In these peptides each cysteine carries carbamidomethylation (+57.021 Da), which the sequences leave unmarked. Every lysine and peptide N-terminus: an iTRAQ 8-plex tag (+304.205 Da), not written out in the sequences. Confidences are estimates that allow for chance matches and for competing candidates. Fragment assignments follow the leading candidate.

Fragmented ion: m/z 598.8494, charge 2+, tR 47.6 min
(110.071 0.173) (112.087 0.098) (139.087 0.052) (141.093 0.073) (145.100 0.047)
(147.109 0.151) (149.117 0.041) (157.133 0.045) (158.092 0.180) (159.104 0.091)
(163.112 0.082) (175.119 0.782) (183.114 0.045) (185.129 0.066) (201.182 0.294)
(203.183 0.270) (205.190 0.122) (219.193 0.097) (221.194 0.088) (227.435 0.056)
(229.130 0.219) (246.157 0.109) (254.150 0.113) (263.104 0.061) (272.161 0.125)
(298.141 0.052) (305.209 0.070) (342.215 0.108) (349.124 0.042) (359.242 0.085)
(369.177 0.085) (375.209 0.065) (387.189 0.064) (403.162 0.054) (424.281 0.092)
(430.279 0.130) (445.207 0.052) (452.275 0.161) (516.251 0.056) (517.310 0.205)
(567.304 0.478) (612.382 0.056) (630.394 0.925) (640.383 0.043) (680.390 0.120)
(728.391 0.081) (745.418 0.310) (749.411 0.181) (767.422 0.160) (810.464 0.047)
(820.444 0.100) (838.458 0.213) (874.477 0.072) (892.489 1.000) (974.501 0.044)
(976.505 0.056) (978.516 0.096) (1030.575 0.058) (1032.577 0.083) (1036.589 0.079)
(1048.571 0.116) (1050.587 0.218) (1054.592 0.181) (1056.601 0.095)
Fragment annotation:
y1 175.119
y2 246.157
y3 359.242
y4 430.279
y5 517.310
y6 630.394
y7 745.418
b1 452.275
b2 567.304
b3 680.390
b4 767.422
b5 838.458
y1-17 158.092
y2-17 229.130
y3-17 342.215
y6-18 612.382
y7-17 728.391
b4-18 749.411
b5-18 820.444
a1 424.281
a5 810.464
AL-28 internal 157.133
AL internal 185.129
LSA-18 internal 254.150
LSA internal 272.161
DLSA internal 387.189
immonium R-17 112.087
Possible identities:
1. FDLSALAR (firm, 99%)
Molecular formula: C47[13C]7H89N14[15N]O15; Calculated monoisotopic mass: 1195.6868 Da; Error: -2.1 ppm; Matched intensity: 55%; Order not shown by the fragments: none

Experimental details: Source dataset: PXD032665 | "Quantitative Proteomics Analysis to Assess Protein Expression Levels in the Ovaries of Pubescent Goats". The sample was taken from Capra hircus. Sample details: strain: Anhui white goat; material: ovary; itraq mix: prepubertal and pubertal ovaries. Protein digestion was performed with trypsin. Which instrument? Q Exactive HF.